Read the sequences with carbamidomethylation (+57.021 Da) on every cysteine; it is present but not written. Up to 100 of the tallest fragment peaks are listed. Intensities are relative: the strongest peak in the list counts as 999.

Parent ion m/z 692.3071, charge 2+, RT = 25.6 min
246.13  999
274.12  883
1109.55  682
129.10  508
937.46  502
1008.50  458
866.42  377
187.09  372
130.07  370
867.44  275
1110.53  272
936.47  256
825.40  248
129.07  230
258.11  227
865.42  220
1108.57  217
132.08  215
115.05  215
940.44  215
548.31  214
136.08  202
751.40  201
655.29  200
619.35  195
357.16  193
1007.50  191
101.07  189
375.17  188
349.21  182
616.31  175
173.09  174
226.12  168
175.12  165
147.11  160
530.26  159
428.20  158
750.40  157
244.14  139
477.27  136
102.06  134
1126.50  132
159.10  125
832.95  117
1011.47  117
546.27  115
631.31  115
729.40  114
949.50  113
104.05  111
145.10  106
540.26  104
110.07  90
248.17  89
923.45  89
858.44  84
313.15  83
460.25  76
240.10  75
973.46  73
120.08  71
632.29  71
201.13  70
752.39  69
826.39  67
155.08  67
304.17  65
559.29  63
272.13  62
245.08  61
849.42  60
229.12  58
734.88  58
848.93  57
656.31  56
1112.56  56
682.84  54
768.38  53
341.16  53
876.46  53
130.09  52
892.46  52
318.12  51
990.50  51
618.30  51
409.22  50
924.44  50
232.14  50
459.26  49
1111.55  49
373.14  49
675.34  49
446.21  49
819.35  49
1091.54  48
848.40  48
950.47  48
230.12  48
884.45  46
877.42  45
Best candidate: GAEDADGIDMAYR
Certainty: 90%
Alternative assignments: n/a
Modifications: none; Elemental formula: C56H86N16O23S; Monoisotopic mass: 1382.5772 Da; Precursor mass error: +16.2 ppm; Intensity explained: 16%; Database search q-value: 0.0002; Source protein: Alanine--tRNA ligase, cytoplasmic (AARS1, P49588); Location: 284-296; Cleavage: one end was not made by the enzyme; Order not shown by the fragments: G1-A2, A11-Y12
Annotated peaks: 101.07 (a2+); 102.06 (Imm-E); 104.05 (Imm-M); 129.07 (b2+); 136.08 (Imm-Y); 175.12 (y1+); 230.12 (a3+); 240.10 (b3-H2O+); 258.11 (b3+); 373.14 (b4+); 409.22 (y3+); 540.26 (y4+); 655.29 (y5+); 768.38 (y6+); 825.40 (y7+); 940.44 (y8+); 1011.47 (y9+); 1126.50 (y10+)

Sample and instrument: Sample: Homo sapiens. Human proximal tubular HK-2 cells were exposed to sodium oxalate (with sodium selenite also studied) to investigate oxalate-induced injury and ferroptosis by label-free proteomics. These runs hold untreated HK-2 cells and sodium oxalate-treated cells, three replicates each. Recorded for this sample: strain: HK-2; material: cells. Protease for the digest: trypsin. Mass spectrometer: Q Exactive. Fragmentation method: HCD.